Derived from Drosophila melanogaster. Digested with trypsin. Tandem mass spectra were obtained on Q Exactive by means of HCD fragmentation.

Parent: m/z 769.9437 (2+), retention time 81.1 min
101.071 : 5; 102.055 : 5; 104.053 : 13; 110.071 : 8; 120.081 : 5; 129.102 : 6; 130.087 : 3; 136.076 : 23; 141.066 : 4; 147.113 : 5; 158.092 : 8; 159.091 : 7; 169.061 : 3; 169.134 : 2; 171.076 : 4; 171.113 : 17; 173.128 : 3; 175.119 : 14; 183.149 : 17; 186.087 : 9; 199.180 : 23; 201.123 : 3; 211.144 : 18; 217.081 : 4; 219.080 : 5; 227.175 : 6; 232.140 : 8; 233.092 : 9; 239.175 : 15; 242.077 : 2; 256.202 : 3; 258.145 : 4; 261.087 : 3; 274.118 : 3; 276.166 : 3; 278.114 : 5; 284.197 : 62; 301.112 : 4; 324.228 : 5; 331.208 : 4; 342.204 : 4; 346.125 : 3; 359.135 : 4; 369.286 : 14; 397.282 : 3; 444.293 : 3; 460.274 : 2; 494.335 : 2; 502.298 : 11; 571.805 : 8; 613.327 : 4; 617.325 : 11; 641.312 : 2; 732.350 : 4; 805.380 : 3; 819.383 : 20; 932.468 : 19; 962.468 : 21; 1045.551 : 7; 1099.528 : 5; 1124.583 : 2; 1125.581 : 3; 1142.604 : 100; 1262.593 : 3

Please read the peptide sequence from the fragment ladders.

Precursor: m/z 769.9437; charge: 2+; neutral mass: 1537.873 Da.

y series | from C-terminus | start H2O + H+ (19.018):
y1 175.119: +156.101 = R
y? 502.298: +327.179 = an unresolved gap
y? 617.325: +115.027 = D
y? 732.350: +115.025 = D
y? 819.383: +87.033 = S
y? 932.468: +113.085 = L/I
y? 1045.551: +113.083 = L/I
y? 1142.604: +97.053 = P
Last y ion to MH+: 396.28 = an unresolved gap

Starting from a proton (1.007), the b series reads from the N-terminus:
b2 171.113: +170.106 = a gap consistent with A + V, or G + L/I
b3 284.197: +113.084 = L/I
b4 397.282: +113.085 = L/I
b5 494.335: +97.053 = P

So far the sequence reads [170.106]LLPLLSDD[327.179]R, with masses in place of the unread parts. Leu and Ile weigh the same, so both are written L.

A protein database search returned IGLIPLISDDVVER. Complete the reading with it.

170.106 = IG (calculated 170.106)
327.179 = VVE (calculated 327.179)
Peptide mass: 1537.872 Da (calculated).

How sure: near certain
Ions assigned: [(175.119, "y1"), (502.298, "y4"), (617.325, "y5"), (732.350, "y6"), (819.383, "y7"), (932.468, "y8"), (1045.551, "y9"), (1142.604, "y10"), (571.805, "y10++"), (171.113, "b2"), (284.197, "b3"), (397.282, "b4"), (494.335, "b5"), (158.092, "y1-NH3"), (1125.581, "y10-NH3"), (256.202, "a3"), (369.286, "a4"), (173.128, "IS-CO internal"), (183.149, "IP-CO internal"), (199.180, "LI-CO internal"), (201.123, "IS internal"), (211.144, "IP internal"), (227.175, "LI internal"), (324.228, "LIP internal"), (641.312, "PLISDD internal"), (102.055, "immonium E")]